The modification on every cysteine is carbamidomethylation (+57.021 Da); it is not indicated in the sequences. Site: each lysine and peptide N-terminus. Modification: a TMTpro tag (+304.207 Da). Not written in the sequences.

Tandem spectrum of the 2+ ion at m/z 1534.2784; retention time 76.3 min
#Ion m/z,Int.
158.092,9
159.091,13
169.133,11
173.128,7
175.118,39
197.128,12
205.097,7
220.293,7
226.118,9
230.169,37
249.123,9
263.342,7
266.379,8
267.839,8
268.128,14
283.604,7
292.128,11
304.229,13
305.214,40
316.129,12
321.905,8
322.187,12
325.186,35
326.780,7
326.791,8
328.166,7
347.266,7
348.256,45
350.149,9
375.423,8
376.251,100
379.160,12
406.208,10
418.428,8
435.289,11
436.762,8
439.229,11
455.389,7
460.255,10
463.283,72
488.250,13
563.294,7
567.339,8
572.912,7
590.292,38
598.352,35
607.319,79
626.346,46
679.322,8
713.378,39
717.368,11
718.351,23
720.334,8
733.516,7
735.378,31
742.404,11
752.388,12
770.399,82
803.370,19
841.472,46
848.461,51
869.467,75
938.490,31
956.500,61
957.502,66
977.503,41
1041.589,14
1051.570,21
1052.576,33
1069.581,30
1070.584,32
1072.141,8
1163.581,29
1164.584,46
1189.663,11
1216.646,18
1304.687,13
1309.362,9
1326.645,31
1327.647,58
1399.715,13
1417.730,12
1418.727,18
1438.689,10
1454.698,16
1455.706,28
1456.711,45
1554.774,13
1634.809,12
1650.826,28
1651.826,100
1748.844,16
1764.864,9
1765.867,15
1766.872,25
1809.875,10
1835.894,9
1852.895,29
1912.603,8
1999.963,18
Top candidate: ASYSGVSLFSNPVQYWEIQPSTFR (99%)
PTMs: only the fixed ones | Molecular formula: C136[13C]7H208N32[15N]2O41 | Precursor error: +0.3 ppm | Matched intensity: 69% | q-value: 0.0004 | Source protein: Decorin (DCN, P07585) | Order taken from the database: P12-V13, P20-T22
Ions assigned: 175.12 (y1+), 322.19 (y2+), 607.32 (y5+), 735.38 (y6+), 848.46 (y7+), 977.50 (y8+), 1163.58 (y9+), 1326.65 (y10+), 1454.70 (y11+), 1650.83 (y13+), 1764.86 (y14+), 376.25 (b1+), 463.28 (b2+), 626.35 (b3+), 713.38 (b4+), 770.40 (b5+), 869.47 (b6+), 956.50 (b7+), 1069.58 (b8+), 1216.65 (b9+), 1417.73 (b11+), 158.09 (y1-NH3+), 406.21 (y3-NH3+), 590.29 (y5-NH3+), 717.37 (y6-H2O+), 718.35 (y6-NH3+), 752.39 (b5-H2O+), 938.49 (b7-H2O+), 1051.57 (b8-H2O+), 1399.72 (b11-H2O+), 348.26 (a1+), 435.29 (a2+), 598.35 (a3+), 742.40 (a5+), 841.47 (a6+), 1041.59 (a8+), 169.13 (internal PV-CO), 197.13 (internal PV), 226.12 (internal QP), 249.12 (internal TF), 292.13 (internal QY), 316.13 (internal WE), 325.19 (internal PVQ), 350.15 (internal YW), 439.23 (internal NPVQ), 488.25 (internal PVQY), 803.37 (internal PVQYWE), 159.09 (imm(W)), 305.21 (intact tag), 957.50 (b7+ 13C), 1070.58 (b8+ 13C), 1418.73 (b11+ 13C), 1765.87 (y14+ 13C), 1766.87 (y14+ 13C2)

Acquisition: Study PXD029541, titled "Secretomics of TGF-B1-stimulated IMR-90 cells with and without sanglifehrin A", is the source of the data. The sample originates from Homo sapiens. Sample conditions: strain: IMR-90; material: lung fibroblast culture supernatant (secretome); method: TMT multiplexed, Orbitrap Fusion Lumos; extract: tryptic peptides. The digestion used trypsin.